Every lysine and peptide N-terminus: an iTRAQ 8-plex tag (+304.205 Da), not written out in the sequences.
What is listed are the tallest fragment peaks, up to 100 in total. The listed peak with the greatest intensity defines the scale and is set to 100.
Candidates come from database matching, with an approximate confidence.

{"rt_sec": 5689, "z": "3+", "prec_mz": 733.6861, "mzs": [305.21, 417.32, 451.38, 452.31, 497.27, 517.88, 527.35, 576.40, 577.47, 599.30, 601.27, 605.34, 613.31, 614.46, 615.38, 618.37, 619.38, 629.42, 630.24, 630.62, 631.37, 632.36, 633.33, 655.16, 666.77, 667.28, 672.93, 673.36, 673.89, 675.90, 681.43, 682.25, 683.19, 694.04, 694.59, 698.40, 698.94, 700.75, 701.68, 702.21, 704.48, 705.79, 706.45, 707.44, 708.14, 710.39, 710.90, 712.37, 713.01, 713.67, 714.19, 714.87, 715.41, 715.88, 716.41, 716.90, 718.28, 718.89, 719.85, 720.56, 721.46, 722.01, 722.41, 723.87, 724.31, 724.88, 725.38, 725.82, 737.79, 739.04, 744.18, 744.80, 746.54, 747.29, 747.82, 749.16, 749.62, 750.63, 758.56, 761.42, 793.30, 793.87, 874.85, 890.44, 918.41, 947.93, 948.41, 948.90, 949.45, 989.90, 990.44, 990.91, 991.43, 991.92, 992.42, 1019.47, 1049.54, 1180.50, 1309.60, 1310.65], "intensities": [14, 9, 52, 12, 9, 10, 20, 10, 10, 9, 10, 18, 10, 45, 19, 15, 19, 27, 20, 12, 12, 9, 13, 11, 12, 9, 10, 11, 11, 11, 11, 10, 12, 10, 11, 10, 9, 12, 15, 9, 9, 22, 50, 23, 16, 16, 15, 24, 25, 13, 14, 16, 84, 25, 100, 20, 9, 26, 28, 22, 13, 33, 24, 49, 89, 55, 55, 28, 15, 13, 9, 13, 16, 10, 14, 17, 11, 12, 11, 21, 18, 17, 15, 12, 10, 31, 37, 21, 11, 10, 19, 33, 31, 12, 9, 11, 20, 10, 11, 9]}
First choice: NSVTPDMMEEM(+15.99)YK (good)
Bonds covered: 10 of 12 | Source protein: Large ribosomal subunit protein uL18 (RPL5, P46777) | Protein positions: 229-241 | Species: Homo sapiens | Residues the ladder does not order: N1-V3
Annotation:
* 451.38 = y1
* 614.46 = y2
* 761.42 = y3
* 890.44 = y4
* 1019.47 = y5
* 698.94 = y8^2+
* 605.34 = b3
* 706.45 = b4
* 918.41 = b6
* 1049.54 = b7
* 1180.50 = b8
* 1309.60 = b9
* 719.85 = b10^2+
* 793.30 = b11^2+
* 874.85 = b12^2+
* 452.31 = y1 iso1
* 615.38 = y2 iso1
* 707.44 = b4 iso1
* 1310.65 = b9 iso1

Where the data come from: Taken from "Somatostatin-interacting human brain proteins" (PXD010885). Sample origin: Homo sapiens. Proteins were proteolysed with trypsin. Data were collected with CID fragmentation on Orbitrap Fusion ETD. MS2 resolution: low (0.5 m/z tolerance).